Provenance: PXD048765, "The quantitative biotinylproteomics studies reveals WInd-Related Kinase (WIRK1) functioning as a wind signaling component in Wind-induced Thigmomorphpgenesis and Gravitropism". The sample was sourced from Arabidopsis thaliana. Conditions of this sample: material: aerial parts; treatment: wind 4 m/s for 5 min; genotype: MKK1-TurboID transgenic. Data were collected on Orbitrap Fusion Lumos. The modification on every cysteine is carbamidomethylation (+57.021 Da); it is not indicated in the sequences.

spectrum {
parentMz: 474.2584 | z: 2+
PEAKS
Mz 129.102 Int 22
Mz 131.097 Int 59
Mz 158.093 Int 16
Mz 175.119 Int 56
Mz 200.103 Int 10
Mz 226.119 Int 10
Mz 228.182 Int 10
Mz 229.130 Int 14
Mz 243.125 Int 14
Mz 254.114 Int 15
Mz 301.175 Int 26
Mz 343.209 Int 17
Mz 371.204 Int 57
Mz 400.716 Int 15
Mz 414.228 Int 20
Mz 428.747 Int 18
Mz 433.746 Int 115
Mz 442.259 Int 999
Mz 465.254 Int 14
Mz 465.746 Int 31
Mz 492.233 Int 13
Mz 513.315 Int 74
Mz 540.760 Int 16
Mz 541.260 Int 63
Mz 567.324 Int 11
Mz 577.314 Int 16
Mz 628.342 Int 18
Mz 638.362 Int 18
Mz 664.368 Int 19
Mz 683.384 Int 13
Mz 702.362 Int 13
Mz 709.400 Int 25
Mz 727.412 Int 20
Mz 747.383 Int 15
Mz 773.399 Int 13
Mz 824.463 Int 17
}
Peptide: unknown
Precursor neutral mass: 946.502 Da